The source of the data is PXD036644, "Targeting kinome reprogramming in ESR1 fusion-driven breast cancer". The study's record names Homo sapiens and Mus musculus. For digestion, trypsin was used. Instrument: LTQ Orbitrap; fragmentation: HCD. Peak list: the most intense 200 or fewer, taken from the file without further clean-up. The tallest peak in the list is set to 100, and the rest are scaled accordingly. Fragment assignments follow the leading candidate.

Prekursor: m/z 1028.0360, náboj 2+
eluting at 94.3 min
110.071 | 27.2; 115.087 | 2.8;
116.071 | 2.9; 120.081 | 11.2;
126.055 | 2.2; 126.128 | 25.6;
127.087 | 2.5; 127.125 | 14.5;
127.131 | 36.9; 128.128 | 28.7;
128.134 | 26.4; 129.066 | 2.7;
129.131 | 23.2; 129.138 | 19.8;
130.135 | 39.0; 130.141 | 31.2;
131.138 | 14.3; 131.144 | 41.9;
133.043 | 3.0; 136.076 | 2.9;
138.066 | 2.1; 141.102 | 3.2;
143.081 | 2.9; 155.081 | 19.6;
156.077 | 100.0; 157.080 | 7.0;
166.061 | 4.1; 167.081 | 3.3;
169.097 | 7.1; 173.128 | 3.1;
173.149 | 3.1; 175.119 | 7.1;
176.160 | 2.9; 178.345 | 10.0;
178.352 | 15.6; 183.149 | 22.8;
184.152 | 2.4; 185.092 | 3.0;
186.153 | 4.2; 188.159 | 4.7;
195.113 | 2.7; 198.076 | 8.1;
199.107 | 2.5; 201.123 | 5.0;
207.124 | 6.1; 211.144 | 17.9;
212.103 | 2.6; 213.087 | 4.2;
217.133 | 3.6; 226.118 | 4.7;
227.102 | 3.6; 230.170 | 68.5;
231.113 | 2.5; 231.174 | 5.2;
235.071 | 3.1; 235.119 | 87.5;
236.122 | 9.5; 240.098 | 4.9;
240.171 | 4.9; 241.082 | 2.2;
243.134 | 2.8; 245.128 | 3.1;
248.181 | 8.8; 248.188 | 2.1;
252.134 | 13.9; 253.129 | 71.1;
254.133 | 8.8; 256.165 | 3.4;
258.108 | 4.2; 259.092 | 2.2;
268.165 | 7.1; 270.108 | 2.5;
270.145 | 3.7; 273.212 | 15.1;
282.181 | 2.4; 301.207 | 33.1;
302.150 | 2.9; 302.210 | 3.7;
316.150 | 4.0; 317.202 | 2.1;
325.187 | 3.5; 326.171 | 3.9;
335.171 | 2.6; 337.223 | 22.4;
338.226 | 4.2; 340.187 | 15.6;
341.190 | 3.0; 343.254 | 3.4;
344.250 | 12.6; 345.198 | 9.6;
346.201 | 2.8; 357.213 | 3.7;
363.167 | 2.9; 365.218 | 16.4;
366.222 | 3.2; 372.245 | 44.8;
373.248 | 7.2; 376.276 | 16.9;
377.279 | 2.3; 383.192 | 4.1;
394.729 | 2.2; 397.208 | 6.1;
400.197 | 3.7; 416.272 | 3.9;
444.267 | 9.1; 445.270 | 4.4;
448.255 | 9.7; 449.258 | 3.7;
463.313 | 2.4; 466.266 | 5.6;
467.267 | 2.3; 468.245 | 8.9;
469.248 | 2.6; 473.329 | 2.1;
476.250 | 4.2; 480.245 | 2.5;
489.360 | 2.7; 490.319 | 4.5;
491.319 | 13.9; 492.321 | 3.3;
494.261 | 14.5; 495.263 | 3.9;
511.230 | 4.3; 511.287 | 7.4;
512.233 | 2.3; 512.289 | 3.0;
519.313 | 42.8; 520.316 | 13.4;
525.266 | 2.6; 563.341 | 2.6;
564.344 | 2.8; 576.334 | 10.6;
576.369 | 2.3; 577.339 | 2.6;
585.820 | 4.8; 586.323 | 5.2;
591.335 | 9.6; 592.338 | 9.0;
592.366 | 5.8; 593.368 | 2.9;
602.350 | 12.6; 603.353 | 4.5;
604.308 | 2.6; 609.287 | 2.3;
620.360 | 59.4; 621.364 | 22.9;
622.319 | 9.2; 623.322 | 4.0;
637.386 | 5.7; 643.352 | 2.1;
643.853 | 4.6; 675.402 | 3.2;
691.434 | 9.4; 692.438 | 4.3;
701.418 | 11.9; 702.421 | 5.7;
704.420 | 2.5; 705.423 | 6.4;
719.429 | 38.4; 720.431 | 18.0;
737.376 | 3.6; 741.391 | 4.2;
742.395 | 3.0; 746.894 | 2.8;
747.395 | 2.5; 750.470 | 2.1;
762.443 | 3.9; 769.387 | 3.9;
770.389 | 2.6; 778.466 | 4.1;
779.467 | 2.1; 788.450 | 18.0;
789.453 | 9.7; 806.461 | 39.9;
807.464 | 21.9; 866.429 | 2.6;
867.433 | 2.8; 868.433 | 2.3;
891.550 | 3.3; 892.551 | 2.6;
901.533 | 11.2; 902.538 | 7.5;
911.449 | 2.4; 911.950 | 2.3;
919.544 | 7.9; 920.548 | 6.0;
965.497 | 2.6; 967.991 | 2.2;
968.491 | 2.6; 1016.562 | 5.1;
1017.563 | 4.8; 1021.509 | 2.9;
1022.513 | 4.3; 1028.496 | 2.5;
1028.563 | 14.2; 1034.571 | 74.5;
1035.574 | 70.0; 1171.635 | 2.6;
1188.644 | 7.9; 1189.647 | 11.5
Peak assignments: {"110.07": "H immonium", "120.08": "F immonium", "126.13": "reporter ion", "127.09": "int PG-CO", "127.13": "reporter ion", "127.13": "reporter ion", "128.13": "reporter ion", "128.13": "reporter ion", "129.13": "reporter ion", "129.14": "reporter ion", "130.14": "reporter ion", "130.14": "reporter ion", "131.14": "reporter ion", "131.14": "reporter ion", "138.07": "y1-H2O", "155.08": "int PG", "156.08": "y1", "157.08": "y1+i", "173.13": "int TV-CO", "183.15": "int PL-CO", "184.15": "int PL-CO+i", "185.09": "int DP-CO", "201.12": "int TV", "211.14": "int PL", "213.09": "int DP", "217.13": "int FP-CO", "230.17": "tag ion", "231.17": "tag ion+i", "235.12": "y2-H2O", "236.12": "y2-H2O+i", "240.10": "int EQ-H2O", "243.13": "int LE", "245.13": "int FP", "252.13": "int PGP", "253.13": "y2", "254.13": "y2+i", "258.11": "int EQ", "268.17": "int GPL", "270.11": "int DPG", "273.21": "a1", "301.21": "b1", "302.21": "b1+i", "316.15": "int SLD", "326.17": "int LDP", "340.19": "int PLE", "341.19": "int PLE+i", "344.25": "a2", "365.22": "int PGPL", "366.22": "int PGPL+i", "372.25": "b2", "373.25": "b2+i", "383.19": "int LDPG", "397.21": "int GPLE", "400.20": "y3", "468.25": "int PLEQ", "469.25": "int PLEQ+i", "491.32": "a3", "492.32": "a3+i", "494.26": "int PGPLE", "495.26": "int PGPLE+i", "511.23": "y4-NH3", "512.23": "y4-NH3+i", "519.31": "b3", "520.32": "b3+i", "592.37": "a4", "593.37": "a4+i", "602.35": "b4-H2O", "603.35": "b4-H2O+i", "620.36": "b4", "621.36": "b4+i", "622.32": "int PGPLEQ", "623.32": "int PGPLEQ+i", "691.43": "a5", "692.44": "a5+i", "701.42": "b5-H2O", "702.42": "b5-H2O+i", "719.43": "b5", "720.43": "b5+i", "778.47": "a6", "779.47": "a6+i", "788.45": "b6-H2O", "789.45": "b6-H2O+i", "806.46": "b6", "807.46": "b6+i", "867.43": "y7", "868.43": "y7+i", "891.55": "a7", "892.55": "a7+i", "901.53": "b7-H2O", "902.54": "b7-H2O+i", "919.54": "b7", "920.55": "b7+i", "1016.56": "b8-H2O", "1017.56": "b8-H2O+i", "1021.51": "y9", "1034.57": "b8", "1035.57": "b8+i", "1188.64": "b10", "1189.65": "b10+i"}
Best hit: (+229.16)-AAFTVSLDPGPLEQFPH, probability 99%
Modified residues: a TMT 6/10/11-plex tag on the N-terminus; Monoisotopic mass: 2054.0676 Da; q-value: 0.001; Protein: mRNA turnover protein 4 homolog (MRTO4, Q9UKD2); Protein positions: 131-147; Specificity: one end was not made by the enzyme